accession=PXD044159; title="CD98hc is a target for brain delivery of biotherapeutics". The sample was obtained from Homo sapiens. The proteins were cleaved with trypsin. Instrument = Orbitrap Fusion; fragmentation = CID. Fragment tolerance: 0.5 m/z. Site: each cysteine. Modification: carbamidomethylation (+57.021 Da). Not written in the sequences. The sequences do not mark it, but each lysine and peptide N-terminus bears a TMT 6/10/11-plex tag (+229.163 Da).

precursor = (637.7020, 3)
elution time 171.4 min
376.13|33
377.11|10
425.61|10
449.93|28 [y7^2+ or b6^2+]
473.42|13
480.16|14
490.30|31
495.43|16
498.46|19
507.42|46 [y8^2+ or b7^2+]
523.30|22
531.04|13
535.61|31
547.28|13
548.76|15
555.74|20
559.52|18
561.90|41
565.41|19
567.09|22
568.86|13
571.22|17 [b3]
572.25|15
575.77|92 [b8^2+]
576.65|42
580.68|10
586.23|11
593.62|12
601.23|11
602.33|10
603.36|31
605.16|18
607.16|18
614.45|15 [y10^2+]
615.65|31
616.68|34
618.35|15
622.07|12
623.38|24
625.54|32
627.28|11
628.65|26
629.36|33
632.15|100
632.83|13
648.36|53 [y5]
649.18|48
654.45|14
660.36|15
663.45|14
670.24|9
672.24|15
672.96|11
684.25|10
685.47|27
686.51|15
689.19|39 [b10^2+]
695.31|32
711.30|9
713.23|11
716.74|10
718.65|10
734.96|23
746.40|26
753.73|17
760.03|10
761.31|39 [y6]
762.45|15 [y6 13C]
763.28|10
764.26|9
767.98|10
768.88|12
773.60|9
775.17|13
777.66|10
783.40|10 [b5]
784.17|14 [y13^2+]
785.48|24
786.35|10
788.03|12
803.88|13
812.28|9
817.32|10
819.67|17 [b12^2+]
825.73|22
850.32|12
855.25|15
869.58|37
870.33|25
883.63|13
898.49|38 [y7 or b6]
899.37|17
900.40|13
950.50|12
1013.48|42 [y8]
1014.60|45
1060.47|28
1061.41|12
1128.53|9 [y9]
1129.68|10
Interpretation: DILLVN[Deamidated]DHLLNFVR (good)
Mods: deamidation on N6
Chemical formula: C85[13C]4H144N21[15N]O24
Calculated mass: 1910.0828 Da
Backbone bonds with an ion: 9 of 13
Source protein: Sister chromatid cohesion protein PDS5 homolog B (PDS5B, Q9NTI5)
Species: Homo sapiens
Observed mass: 1910.084 Da
Residues whose order the peaks leave open: D7-H8, N11-F12, V13-R14